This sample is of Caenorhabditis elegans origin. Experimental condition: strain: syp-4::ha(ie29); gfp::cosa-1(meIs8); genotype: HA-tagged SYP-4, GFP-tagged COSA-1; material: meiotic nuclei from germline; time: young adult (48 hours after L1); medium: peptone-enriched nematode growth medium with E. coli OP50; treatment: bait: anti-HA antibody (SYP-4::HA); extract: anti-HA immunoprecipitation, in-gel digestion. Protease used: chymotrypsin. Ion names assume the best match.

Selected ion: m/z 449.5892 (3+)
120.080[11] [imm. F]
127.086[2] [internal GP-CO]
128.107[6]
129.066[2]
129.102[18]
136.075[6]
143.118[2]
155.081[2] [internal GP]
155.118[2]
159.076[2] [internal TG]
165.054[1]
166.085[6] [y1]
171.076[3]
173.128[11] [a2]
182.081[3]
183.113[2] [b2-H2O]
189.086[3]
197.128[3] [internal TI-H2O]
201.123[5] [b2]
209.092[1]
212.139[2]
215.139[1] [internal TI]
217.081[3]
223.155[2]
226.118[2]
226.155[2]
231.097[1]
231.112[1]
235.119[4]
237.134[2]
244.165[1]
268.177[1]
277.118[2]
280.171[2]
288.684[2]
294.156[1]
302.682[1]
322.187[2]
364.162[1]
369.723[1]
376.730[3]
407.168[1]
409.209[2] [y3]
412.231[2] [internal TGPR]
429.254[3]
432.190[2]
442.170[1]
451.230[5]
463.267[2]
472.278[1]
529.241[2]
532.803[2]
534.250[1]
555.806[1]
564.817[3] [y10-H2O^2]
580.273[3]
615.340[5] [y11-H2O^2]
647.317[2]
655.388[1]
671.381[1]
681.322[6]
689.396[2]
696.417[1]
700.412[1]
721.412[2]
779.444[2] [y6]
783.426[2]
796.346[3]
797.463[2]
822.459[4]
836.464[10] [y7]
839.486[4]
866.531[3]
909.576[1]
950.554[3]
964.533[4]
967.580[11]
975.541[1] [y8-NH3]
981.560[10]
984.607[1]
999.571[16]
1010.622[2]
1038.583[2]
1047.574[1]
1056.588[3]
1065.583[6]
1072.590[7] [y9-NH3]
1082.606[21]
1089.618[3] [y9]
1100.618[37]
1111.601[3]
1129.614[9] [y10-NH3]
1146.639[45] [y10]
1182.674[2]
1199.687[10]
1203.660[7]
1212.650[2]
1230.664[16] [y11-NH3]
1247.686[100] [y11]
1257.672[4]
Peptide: VTGPRGTIRKDF - 0.99
Mass error: -0.6 ppm | Matched intensity: 46% | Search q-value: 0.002 | Source protein: Large ribosomal subunit protein uL6 (rpl-9, Q95Y90) | Position in protein: 27-38 | Precursor neutral mass: 1345.746 Da | Termini: one end was not made by the enzyme | Residues the ladder does not order: P4-R5, T7-R9, K10-D11